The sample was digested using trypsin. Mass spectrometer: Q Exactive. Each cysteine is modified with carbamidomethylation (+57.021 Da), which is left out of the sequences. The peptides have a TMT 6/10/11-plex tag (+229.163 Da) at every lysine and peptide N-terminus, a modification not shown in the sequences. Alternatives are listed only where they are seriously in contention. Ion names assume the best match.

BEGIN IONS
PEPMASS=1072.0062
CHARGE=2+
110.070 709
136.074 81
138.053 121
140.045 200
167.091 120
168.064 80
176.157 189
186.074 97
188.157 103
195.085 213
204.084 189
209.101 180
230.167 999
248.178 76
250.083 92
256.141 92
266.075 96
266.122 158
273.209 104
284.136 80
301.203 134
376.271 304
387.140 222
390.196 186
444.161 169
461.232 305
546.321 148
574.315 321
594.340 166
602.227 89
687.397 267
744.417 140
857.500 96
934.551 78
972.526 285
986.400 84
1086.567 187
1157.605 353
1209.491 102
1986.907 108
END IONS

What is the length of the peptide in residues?
It contains 19 residues.

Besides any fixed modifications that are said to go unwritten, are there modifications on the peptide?
The answer is no.

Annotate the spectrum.
250.083 → y(2) +AC
387.140 → y(3) +H
444.161 → y(4) +G
602.227 → y(6) +SA
986.400 → y(9) +PWT
301.203 → b(1) +A
461.232 → b(2) +C
574.315 → b(3) +I
687.397 → b(4) +I
744.417 → b(5) +G
857.500 → b(6) +L
972.526 → b(7) +D
1086.567 → b(9) +GG
1157.605 → b(10) +A
273.209 → a(1)
546.321 → a(3)
167.091 → int GH-CO
195.085 → int GH
209.101 → int HA
256.141 → int PW-CO
266.122 → int AGH
284.136 → int PW
110.070 → imm(H)
230.167 → intact tag

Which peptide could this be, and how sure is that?
ACIIGLDGGAPWTSAGHAC
Match probability: 0.99

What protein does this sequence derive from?
Profilin (NEMVEDRAFT_v1g246711, A7SQ65), residues 26 to 44.

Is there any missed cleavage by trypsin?
None.